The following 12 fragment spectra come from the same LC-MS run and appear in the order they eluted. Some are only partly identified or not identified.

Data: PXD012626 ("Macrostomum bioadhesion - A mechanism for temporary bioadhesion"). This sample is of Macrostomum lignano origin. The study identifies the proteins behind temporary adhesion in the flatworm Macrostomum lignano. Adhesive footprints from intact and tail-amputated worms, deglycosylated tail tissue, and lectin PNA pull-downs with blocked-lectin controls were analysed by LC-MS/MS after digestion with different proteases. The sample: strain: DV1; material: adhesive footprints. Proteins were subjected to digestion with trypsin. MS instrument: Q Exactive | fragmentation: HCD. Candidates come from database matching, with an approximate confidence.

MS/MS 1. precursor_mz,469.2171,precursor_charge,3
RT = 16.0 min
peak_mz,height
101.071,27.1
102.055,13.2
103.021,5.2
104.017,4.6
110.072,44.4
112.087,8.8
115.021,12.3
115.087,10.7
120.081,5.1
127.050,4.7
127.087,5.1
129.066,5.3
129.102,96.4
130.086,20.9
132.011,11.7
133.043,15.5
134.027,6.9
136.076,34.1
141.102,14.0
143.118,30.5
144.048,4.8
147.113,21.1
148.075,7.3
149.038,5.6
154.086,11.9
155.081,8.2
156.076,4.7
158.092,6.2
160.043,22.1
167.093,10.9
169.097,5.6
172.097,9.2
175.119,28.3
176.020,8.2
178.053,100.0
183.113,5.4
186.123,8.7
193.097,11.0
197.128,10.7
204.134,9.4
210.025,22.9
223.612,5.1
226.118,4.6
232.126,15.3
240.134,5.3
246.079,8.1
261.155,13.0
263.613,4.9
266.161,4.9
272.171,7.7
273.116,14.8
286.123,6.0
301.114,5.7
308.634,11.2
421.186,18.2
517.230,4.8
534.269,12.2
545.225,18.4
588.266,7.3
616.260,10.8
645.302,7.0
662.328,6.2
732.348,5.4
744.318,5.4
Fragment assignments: 147.11 -> y1 | 204.13 -> y2 | 261.16 -> y3 | 421.19 -> y4 | 534.27 -> y5 | 662.33 -> y6 | 545.23 -> b4 | 273.12 -> b4(2+) | 616.26 -> b5 | 308.63 -> b5(2+) | 744.32 -> b6 | 129.10 -> y1-H2O | 130.09 -> y1-NH3 | 186.12 -> y2-H2O | 645.30 -> y6-NH3 | 517.23 -> a4 | 588.27 -> a5 | 101.07 -> Imm-Q | 112.09 -> Imm-R-NH3 | 133.04 -> Imm-C(cam)
First choice: [+57.0215]-C[+57.0215]RGNAQQIC[+57.0215]GGK
Confidence in the match: 0.70
Other possibilities: something unlisted (0.30)
Neutral mass: 1404.629 Da

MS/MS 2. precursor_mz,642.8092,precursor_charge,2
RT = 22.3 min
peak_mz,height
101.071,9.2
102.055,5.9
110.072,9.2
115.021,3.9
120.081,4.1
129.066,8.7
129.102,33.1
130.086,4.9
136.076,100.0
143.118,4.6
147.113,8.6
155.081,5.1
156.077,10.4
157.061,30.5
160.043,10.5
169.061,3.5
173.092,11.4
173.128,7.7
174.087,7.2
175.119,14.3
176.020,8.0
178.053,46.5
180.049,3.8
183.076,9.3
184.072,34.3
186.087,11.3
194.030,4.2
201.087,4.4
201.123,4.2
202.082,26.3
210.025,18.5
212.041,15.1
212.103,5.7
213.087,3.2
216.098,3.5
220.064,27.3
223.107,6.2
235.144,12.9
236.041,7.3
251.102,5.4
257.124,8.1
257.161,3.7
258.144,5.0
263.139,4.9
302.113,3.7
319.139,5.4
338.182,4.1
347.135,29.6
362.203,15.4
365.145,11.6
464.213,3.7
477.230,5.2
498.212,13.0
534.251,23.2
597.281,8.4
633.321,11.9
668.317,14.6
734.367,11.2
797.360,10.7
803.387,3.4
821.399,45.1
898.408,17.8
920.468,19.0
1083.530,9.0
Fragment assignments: 147.11 -> y1 | 362.20 -> y3 | 477.23 -> y4 | 534.25 -> y5 | 633.32 -> y6 | 734.37 -> y7 | 821.40 -> y8 | 920.47 -> y9 | 1083.53 -> y10 | 202.08 -> b2 | 365.15 -> b3 | 464.21 -> b4 | 129.10 -> y1-H2O | 130.09 -> y1-NH3 | 257.16 -> y2-H2O | 258.14 -> y2-NH3 | 803.39 -> y8-H2O | 184.07 -> b2-H2O | 347.14 -> b3-H2O | 174.09 -> a2 | 173.13 -> int(TV-CO) | 201.12 -> int(TV) | 216.10 -> int(SQ) | 223.11 -> int(SY-CO) | 235.14 -> int(YV-CO) | 251.10 -> int(SY) | 263.14 -> int(YV) | 101.07 -> Imm-Q | 136.08 -> Imm-Y
First choice: [+57.0215]-GSYVSTVGDSQK
Confidence in the match: 0.65
Other possibilities: something unlisted (0.35)
Neutral mass: 1283.604 Da

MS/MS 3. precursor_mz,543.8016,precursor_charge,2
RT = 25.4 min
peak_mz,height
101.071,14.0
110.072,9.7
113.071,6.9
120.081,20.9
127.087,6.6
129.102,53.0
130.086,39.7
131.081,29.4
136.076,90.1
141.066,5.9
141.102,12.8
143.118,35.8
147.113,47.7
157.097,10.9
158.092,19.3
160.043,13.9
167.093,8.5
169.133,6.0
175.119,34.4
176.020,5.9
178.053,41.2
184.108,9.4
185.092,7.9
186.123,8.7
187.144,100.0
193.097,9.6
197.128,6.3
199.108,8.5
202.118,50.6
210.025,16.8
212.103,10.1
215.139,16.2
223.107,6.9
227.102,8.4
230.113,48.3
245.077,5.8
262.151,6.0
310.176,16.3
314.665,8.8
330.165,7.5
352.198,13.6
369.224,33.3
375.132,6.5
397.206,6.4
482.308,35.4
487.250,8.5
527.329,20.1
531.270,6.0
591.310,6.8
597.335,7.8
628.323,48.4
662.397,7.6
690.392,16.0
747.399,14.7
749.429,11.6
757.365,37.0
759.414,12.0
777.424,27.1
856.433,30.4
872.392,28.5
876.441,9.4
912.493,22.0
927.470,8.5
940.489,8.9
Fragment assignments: 147.11 -> y1 | 310.18 -> y2 | 397.21 -> y3 | 527.33 -> b4 | 690.39 -> b5 | 777.42 -> b6 | 940.49 -> b7 | 129.10 -> y1-H2O | 130.09 -> y1-NH3 | 759.41 -> b6-H2O | 662.40 -> a5 | 749.43 -> a6 | 912.49 -> a7 | 136.08 -> Imm-Y
First choice: [+57.0215]-RVTIYSYK
Confidence in the match: 0.30
Other possibilities: something unlisted (0.70)
Neutral mass: 1085.589 Da

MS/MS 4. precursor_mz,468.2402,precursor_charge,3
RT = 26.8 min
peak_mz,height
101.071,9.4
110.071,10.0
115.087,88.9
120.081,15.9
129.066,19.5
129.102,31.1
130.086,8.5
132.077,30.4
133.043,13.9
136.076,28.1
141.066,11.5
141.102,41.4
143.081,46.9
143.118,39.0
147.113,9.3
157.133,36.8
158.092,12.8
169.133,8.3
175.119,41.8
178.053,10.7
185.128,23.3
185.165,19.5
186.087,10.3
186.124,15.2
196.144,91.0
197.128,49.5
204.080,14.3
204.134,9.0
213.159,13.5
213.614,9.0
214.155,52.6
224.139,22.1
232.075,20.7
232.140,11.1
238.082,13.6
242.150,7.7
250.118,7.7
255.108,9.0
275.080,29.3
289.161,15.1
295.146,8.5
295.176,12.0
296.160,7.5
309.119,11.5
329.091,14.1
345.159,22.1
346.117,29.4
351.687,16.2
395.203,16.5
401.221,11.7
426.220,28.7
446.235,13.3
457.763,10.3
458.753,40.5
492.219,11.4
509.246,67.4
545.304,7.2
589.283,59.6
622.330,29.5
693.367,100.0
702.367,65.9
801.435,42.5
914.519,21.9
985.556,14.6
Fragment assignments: 175.12 -> y1 | 289.16 -> y2 | 426.22 -> y3 | 213.61 -> y3(2+) | 589.28 -> y4 | 295.15 -> y4(2+) | 702.37 -> y5 | 351.69 -> y5(2+) | 801.44 -> y6 | 401.22 -> y6(2+) | 914.52 -> y7 | 457.76 -> y7(2+) | 985.56 -> y8 | 143.08 -> b2 | 158.09 -> y1-NH3 | 115.09 -> a2 | 345.16 -> int(C[+57.0215]AL) | 346.12 -> int(ANC[+57.0215]) | 110.07 -> Imm-H | 133.04 -> Imm-C(cam) | 136.08 -> Imm-Y
First choice: AANC[+57.0215]ALVIYHNR as its M+1 isotope
Confidence in the match: 0.99
Modified residues: carbamidomethylation on C4 | Chemical formula: C60H96N20O17S | Monoisotopic mass: 1400.6983 Da | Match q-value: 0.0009 | Neutral mass: 1401.699 Da (M+1 peak)

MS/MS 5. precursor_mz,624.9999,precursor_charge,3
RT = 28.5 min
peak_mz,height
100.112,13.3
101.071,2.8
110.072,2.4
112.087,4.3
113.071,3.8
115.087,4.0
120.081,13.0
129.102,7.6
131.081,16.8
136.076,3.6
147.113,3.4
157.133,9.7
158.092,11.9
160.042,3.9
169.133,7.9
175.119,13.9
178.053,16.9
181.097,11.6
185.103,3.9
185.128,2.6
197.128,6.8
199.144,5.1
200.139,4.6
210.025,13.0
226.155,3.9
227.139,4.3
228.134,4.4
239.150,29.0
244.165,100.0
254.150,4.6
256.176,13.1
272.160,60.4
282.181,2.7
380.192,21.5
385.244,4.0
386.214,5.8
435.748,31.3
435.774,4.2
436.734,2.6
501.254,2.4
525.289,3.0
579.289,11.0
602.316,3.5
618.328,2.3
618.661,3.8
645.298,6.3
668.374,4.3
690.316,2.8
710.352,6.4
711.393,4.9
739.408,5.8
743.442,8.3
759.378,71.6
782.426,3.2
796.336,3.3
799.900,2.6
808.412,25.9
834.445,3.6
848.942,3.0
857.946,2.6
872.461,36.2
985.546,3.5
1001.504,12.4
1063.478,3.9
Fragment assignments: 175.12 -> y1 | 386.21 -> y3 | 435.75 -> y8(2+) | 602.32 -> y11(2+) | 710.35 -> y13(2+) | 808.41 -> y15(2+) | 256.18 -> b2 | 668.37 -> b6 | 739.41 -> b7 | 1001.50 -> b9 | 501.25 -> b9(2+) | 848.94 -> b16(2+) | 158.09 -> y1-NH3 | 525.29 -> y4-NH3 | 711.39 -> y6-NH3 | 782.43 -> y7-NH3 | 799.90 -> y15-NH3(2+) | 239.15 -> b2-NH3 | 120.08 -> b2-NH3(2+) | 618.33 -> precursor-H2O(3+) | 618.66 -> precursor-NH3(3+) | 112.09 -> Imm-R-NH3
First choice: VRPVSEAFDAASVRPNR as its M+2 isotope
Confidence in the match: 0.85
Other possibilities: something unlisted (0.15)
Modified residues: none | Chemical formula: C80H131N27O25 | Monoisotopic mass: 1869.9809 Da | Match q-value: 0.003 | Organism: Macrostomum lignano | Neutral mass: 1871.978 Da (M+2 peak)

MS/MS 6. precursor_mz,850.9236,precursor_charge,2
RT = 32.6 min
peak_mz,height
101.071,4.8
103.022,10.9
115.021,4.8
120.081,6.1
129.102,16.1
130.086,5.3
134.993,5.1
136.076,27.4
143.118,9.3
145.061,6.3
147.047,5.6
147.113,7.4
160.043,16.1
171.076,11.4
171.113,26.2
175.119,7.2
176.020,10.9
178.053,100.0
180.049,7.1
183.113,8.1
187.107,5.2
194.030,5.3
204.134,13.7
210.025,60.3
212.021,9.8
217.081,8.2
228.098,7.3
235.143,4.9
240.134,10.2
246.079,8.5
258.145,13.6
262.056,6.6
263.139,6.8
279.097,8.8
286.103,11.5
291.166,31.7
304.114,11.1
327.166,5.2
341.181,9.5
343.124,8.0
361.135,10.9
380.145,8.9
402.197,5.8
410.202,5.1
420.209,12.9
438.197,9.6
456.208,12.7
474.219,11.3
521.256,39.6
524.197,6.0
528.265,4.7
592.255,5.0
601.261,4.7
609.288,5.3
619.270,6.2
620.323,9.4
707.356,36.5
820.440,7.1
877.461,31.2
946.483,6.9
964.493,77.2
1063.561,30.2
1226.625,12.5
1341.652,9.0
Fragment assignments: 147.11 -> y1 | 204.13 -> y2 | 291.17 -> y3 | 420.21 -> y4 | 521.26 -> y5 | 620.32 -> y6 | 707.36 -> y7 | 820.44 -> y8 | 877.46 -> y9 | 964.49 -> y10 | 1063.56 -> y11 | 1226.63 -> y12 | 1341.65 -> y13 | 171.11 -> b2 | 258.15 -> b3 | 474.22 -> b5 | 129.10 -> y1-H2O | 130.09 -> y1-NH3 | 187.11 -> y2-NH3 | 402.20 -> y4-H2O | 946.48 -> y10-H2O | 240.13 -> b3-H2O | 341.18 -> b4-H2O | 456.21 -> b5-H2O | 619.27 -> b6-H2O | 143.12 -> a2 | 145.06 -> int(GS) | 217.08 -> int(TD) | 235.14 -> int(YV-CO) | 263.14 -> int(YV) | 279.10 -> int(DY) | 286.10 -> int(STD-H2O) | 304.11 -> int(STD) | 361.14 -> int(GSTD) | 380.15 -> int(TDY) | 136.08 -> Imm-Y
First choice: LGSTDYVSGISVTESGK as its M+1 isotope
Confidence in the match: 0.99
Modified residues: none | Chemical formula: C72H118N18O29 | Monoisotopic mass: 1698.8312 Da | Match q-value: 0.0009 | Neutral mass: 1699.833 Da (M+1 peak)

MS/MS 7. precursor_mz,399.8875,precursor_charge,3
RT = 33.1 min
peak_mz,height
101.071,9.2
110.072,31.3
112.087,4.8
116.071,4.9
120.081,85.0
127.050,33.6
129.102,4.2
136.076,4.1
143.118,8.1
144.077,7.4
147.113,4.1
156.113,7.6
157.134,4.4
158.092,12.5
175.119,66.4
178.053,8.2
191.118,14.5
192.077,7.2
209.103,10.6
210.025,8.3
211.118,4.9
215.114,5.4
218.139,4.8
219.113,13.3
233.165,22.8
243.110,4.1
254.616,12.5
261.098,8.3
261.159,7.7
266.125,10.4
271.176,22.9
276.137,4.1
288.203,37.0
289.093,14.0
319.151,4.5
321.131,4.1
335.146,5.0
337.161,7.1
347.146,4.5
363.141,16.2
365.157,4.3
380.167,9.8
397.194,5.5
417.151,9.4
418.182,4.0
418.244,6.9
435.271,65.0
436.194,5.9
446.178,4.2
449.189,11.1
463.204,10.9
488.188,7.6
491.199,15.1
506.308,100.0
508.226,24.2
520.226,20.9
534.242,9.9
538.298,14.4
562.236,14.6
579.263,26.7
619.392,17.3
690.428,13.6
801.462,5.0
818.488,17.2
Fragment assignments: 175.12 -> y1 | 288.20 -> y2 | 435.27 -> y3 | 218.14 -> y3(2+) | 506.31 -> y4 | 619.39 -> y5 | 690.43 -> y6 | 818.49 -> y7 | 243.11 -> b2 | 380.17 -> b3 | 508.23 -> b4 | 254.62 -> b4(2+) | 579.26 -> b5 | 158.09 -> y1-NH3 | 271.18 -> y2-NH3 | 418.24 -> y3-NH3 | 801.46 -> y7-NH3 | 363.14 -> b3-NH3 | 491.20 -> b4-NH3 | 562.24 -> b5-NH3 | 144.08 -> a1 | 215.11 -> a2 | 191.12 -> int(AF-CO) | 209.10 -> int(AH) | 219.11 -> int(AF) | 233.17 -> int(FL-CO) | 261.16 -> int(FL) | 266.13 -> int(HQ) | 337.16 -> int(AHQ) | 101.07 -> Imm-Q | 110.07 -> Imm-H | 112.09 -> Imm-R-NH3 | 120.08 -> Imm-F
First choice: [+57.0215]-NAHQALAFLR
Confidence in the match: 0.70
Other possibilities: something unlisted (0.30)
Neutral mass: 1196.641 Da

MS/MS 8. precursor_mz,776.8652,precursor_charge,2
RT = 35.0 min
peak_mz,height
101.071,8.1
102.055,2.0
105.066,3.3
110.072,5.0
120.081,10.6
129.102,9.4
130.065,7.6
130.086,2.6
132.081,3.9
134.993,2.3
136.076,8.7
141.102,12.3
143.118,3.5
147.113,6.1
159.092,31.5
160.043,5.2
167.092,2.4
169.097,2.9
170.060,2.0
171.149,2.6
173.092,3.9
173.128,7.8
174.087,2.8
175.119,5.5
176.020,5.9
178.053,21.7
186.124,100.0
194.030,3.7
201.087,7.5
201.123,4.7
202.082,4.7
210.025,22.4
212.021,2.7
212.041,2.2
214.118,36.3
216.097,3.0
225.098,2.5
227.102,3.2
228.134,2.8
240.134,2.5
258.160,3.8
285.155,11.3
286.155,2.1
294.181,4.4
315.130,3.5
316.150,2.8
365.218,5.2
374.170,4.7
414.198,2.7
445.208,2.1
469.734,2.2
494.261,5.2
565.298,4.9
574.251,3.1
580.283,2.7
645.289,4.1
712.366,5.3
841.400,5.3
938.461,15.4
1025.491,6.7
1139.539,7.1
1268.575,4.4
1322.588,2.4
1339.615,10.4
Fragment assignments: 147.11 -> y1 | 294.18 -> y2 | 365.22 -> y3 | 494.26 -> y4 | 565.30 -> y5 | 712.37 -> y6 | 938.46 -> y8 | 469.73 -> y8(2+) | 1025.49 -> y9 | 1139.54 -> y10 | 1268.58 -> y11 | 1339.62 -> y12 | 214.12 -> b2 | 285.16 -> b3 | 414.20 -> b4 | 129.10 -> y1-H2O | 130.09 -> y1-NH3 | 1322.59 -> y12-NH3 | 186.12 -> a2 | 173.09 -> int(AE-CO) | 174.09 -> int(NS-CO) | 201.09 -> int(AE) | 202.08 -> int(NS) | 227.10 -> int(PE) | 315.13 -> int(AEN) | 374.17 -> int(PEF) | 445.21 -> int(PEFA) | 574.25 -> int(PEFAE) | 645.29 -> int(PEFAEA) | 102.06 -> Imm-E | 120.08 -> Imm-F
First choice: [+57.0215]-GVAENSPEFAEAFK
Confidence in the match: 0.70
Other possibilities: something unlisted (0.30)
Neutral mass: 1551.716 Da

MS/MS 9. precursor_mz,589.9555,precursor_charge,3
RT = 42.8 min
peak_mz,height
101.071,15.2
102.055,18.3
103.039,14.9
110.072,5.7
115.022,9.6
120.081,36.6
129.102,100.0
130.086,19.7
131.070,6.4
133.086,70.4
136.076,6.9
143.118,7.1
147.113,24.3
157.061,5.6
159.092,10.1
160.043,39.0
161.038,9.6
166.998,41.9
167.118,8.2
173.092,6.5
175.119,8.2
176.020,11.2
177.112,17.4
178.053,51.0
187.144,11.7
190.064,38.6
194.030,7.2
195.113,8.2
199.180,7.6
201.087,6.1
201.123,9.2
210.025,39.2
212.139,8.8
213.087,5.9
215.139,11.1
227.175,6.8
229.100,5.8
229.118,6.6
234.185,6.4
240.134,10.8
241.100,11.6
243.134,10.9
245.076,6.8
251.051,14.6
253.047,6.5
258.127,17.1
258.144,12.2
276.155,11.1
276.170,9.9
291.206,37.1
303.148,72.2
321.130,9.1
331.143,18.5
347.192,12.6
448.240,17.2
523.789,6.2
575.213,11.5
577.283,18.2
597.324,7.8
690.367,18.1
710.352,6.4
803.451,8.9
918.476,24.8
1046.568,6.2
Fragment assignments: 147.11 -> y1 | 276.16 -> y2 | 347.19 -> y3 | 448.24 -> y4 | 577.28 -> y5 | 690.37 -> y6 | 803.45 -> y7 | 918.48 -> y8 | 1046.57 -> y9 | 523.79 -> y9(2+) | 597.32 -> y10(2+) | 331.14 -> b2 | 575.21 -> b4 | 129.10 -> y1-H2O | 130.09 -> y1-NH3 | 258.14 -> y2-H2O | 710.35 -> y12-H2O(2+) | 190.06 -> a1 | 303.15 -> a2 | 102.06 -> Imm-E | 120.08 -> Imm-F
First choice: [+57.0215]-C[+57.0215]IEDFKDLLETAEK
Confidence in the match: 0.70
Other possibilities: something unlisted (0.30)
Neutral mass: 1766.845 Da

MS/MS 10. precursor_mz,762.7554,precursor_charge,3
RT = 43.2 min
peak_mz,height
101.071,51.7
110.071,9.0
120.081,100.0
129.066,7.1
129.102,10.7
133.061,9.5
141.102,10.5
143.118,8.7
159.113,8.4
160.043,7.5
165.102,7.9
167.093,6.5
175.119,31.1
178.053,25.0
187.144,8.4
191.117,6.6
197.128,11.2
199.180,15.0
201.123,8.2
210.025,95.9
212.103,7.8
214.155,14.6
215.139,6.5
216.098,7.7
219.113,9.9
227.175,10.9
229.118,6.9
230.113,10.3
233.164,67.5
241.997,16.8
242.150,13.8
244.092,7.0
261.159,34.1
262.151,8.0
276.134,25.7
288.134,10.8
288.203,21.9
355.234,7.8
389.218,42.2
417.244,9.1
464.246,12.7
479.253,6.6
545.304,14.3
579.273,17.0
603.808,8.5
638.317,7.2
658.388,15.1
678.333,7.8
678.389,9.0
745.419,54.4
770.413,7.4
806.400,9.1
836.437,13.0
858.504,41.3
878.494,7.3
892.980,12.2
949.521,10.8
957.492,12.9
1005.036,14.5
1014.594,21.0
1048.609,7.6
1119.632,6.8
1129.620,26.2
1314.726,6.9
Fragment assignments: 175.12 -> y1 | 288.20 -> y2 | 417.24 -> y3 | 545.30 -> y4 | 658.39 -> y5 | 745.42 -> y6 | 858.50 -> y7 | 1014.59 -> y9 | 1129.62 -> y10 | 1314.73 -> y11 | 836.44 -> y14(2+) | 892.98 -> y15(2+) | 949.52 -> y16(2+) | 261.16 -> b2 | 389.22 -> b3 | 770.41 -> y13-NH3(2+) | 1005.04 -> y17-NH3(2+) | 233.16 -> a2 | 199.18 -> int(LL-CO) | 201.12 -> int(IS) | 214.16 -> int(QL-CO) | 216.10 -> int(DQ-CO) | 227.18 -> int(LL) | 229.12 -> int(LD) | 242.15 -> int(QL) | 244.09 -> int(DQ) | 276.13 -> int(FQ) | 355.23 -> int(QLL) | 101.07 -> Imm-Q | 120.08 -> Imm-F
First choice: IFQLLDQNK[+57.0215]DGVISLQELR
Confidence in the match: 0.70
Other possibilities: IFQLLD[+57.0215]QNKDGVISLQELR (0.15)
Organism: Macrostomum lignano | Neutral mass: 2285.244 Da

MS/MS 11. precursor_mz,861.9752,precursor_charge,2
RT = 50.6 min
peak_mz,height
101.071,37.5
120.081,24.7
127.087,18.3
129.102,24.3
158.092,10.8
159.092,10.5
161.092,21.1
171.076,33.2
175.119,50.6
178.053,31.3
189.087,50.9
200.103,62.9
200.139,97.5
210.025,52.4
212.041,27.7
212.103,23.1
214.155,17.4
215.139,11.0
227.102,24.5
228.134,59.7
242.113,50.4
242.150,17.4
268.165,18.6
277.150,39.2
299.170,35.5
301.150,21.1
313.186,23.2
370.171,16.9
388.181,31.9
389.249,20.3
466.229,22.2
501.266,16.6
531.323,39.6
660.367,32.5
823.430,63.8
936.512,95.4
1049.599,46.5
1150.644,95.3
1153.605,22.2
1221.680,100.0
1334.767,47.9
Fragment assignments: 175.12 -> y1 | 389.25 -> y3 | 531.32 -> y5 | 660.37 -> y6 | 823.43 -> y7 | 936.51 -> y8 | 1049.60 -> y9 | 1150.64 -> y10 | 1221.68 -> y11 | 1334.77 -> y12 | 189.09 -> b2 | 388.18 -> b4 | 501.27 -> b5 | 158.09 -> y1-NH3 | 171.08 -> b2-H2O | 242.11 -> b3-H2O | 370.17 -> b4-H2O | 161.09 -> a2 | 200.10 -> int(AQ) | 214.16 -> int(QL-CO) | 215.14 -> int(TI) | 242.15 -> int(QL) | 301.15 -> int(TAQ) | 313.19 -> int(AQL) | 101.07 -> Imm-Q
First choice: STAQLATILYEAATLR as its M+1 isotope
Confidence in the match: 0.99
Modified residues: none | Chemical formula: C76H128N20O25 | Monoisotopic mass: 1720.9359 Da | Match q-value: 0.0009 | Neutral mass: 1721.936 Da (M+1 peak)

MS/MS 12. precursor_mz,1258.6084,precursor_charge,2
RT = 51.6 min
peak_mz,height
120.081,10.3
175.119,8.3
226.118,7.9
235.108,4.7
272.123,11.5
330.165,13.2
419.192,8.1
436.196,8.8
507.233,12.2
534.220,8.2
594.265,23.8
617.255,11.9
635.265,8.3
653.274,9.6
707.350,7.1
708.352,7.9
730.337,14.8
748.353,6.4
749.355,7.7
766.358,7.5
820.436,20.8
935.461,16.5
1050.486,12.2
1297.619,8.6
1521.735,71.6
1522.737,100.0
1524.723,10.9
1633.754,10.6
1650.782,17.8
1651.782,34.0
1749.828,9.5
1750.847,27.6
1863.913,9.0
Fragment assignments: 175.12 -> y1 | 436.20 -> y3 | 507.23 -> y4 | 594.27 -> y5 | 707.35 -> y6 | 820.44 -> y7 | 935.46 -> y8 | 1050.49 -> y9 | 1521.74 -> y13 | 1650.78 -> y14 | 653.27 -> b6 | 766.36 -> b7 | 1633.75 -> y14-NH3 | 272.12 -> b3-H2O | 419.19 -> b4-H2O | 635.27 -> b6-H2O | 748.35 -> b7-H2O | 226.12 -> int(PQ) | 235.11 -> int(FS) | 330.17 -> int(SEL) | 120.08 -> Imm-F | 708.35 -> y6+i | 749.36 -> b7-H2O+i | 1522.74 -> y13+i | 1651.78 -> y14+i
First choice: TSTFSELVEPQFVDDIISATC[+57.0215]R as its M+1 isotope
Confidence in the match: 0.99
Modified residues: carbamidomethylation on C21 | Chemical formula: C109H171N27O39S | Monoisotopic mass: 2514.1948 Da | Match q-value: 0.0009 | Neutral mass: 2515.202 Da (M+1 peak)